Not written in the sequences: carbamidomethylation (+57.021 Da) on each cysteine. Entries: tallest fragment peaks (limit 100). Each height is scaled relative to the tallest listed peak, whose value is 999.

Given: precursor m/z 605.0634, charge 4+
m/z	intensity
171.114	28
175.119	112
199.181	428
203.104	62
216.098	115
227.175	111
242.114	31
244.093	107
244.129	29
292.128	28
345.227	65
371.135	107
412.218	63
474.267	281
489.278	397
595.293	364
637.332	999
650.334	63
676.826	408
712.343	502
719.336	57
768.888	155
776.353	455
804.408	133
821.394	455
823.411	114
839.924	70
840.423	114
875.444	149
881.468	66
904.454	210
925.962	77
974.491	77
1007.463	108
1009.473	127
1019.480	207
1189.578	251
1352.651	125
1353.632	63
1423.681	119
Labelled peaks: internal-GL at 171.11 | y1 at 175.12 | a2 at 199.18 | internal-NE-28 at 216.10 | b2 at 227.18 | internal-NE at 244.09 | internal-DK at 244.13 | internal-AYG at 292.13 | internal-PTAAA at 412.22 | y4 at 489.28 | y11^2+ at 595.29 | y12^2+ at 676.83 | y13^2+ at 712.34 | y6 at 719.34 | y14^2+ at 768.89 | y7 at 776.35 | y15^2+ at 804.41 | y16^2+ at 839.92 | y16^2+ iso1 at 840.42 | y17^2+ at 875.44 | b9 at 881.47 | y8 at 904.45 | y18^2+ at 925.96 | y19^2+ at 974.49 | y9 at 1019.48 | y11 at 1189.58 | y12 at 1352.65 | y13 at 1423.68
Peptide candidates:
#1 IINEPTAAAIAYGLDKGDDGKER: almost certain, 99%
PTMs: none | Formula: C104H169N29O37 | Precursor error: +0.4 ppm | Bonds covered: 16 of 22 | Precursor neutral mass: 2416.224 Da | Order taken from the database: N3-E4, G13-L14, G20-E22

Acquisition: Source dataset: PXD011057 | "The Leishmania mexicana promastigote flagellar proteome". The biological material was derived from Leishmania mexicana MHOM/GT/2001/U1103. Sample details: run type: fraction series; time: promastigote stage; material: deflagellated cell bodies; extract: detergent-soluble (1% octylglucoside supernatant); fraction: gel slice 3. For digestion, trypsin was used. The instrument was Q Exactive.